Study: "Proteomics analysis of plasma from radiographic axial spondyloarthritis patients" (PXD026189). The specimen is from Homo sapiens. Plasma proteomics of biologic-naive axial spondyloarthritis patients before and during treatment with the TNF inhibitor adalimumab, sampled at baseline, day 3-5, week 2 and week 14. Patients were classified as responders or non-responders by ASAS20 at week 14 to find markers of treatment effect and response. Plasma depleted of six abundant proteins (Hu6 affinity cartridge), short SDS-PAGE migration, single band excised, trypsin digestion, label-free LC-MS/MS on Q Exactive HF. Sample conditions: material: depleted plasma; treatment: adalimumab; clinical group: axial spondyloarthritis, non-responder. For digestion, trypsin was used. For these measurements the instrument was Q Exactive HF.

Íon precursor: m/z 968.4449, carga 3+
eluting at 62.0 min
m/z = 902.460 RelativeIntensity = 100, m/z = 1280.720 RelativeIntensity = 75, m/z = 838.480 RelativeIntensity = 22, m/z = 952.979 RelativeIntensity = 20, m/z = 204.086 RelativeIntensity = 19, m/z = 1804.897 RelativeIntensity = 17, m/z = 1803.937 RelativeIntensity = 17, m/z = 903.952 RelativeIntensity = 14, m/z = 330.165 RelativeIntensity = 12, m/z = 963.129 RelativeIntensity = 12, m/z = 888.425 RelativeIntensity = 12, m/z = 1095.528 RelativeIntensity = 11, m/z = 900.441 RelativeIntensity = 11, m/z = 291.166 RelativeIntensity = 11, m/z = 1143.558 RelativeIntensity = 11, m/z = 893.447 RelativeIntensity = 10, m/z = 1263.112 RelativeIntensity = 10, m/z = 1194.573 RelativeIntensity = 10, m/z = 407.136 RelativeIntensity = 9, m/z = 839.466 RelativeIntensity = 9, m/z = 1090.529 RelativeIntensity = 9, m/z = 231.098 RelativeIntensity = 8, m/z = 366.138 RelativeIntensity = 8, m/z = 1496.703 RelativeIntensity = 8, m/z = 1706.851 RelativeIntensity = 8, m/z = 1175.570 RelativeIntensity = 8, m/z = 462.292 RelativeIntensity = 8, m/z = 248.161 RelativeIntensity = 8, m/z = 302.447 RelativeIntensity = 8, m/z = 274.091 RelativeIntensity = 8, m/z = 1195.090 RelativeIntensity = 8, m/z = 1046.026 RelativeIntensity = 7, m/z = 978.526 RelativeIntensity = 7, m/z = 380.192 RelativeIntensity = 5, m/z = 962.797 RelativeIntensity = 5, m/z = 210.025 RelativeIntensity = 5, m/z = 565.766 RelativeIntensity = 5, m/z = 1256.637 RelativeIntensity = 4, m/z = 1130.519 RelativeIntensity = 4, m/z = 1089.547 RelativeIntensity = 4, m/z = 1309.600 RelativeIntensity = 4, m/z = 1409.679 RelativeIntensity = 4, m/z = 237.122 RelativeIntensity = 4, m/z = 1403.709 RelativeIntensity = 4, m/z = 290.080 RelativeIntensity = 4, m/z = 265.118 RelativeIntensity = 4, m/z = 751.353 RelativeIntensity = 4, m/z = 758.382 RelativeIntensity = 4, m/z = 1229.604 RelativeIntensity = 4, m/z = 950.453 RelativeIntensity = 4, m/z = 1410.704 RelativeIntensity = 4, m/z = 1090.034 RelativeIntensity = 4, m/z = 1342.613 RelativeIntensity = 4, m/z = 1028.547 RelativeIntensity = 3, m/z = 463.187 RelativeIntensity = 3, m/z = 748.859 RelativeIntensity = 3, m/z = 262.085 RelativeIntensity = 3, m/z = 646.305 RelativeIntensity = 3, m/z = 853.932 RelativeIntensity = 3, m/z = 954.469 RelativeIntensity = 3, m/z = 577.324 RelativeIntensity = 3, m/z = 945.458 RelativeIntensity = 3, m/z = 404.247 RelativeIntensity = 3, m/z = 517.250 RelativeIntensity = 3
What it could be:
1. YTC(+57.02)QGN(+0.98)SWTPPISNSLTC(+57.02)EKDTLTK as its M+1 isotope [0.85]
Modifications: carbamidomethylation on C3, deamidation on N6 and carbamidomethylation on C18 | Elemental formula: C123H192N32O45S2 | Neutral mass: 2902.313 Da (M+1 peak) | Order not shown by the fragments: Y1-T2, C3-Q4, G5-N6, P11-I12, N14-L16, T17-K20, T22-L23, T24-K25
Peak assignments:
237.122,a(2)
248.161,y(2)
265.118,b(2)
330.165,int. DTL
407.136,b(3)-H2O
462.292,y(4)
577.324,y(5)
748.859,y(13) 2+
853.932,y(15) 2+
893.447,y(16)-H2O 2+
902.460,y(16) 2+
952.979,y(17) 2+
1046.026,y(18) 2+
1089.547,y(19) 2+
1095.528,y(9)
1175.570,y(21) 2+
1409.679,y(12)
1496.703,y(13)
1706.851,y(15)
1803.937,y(16)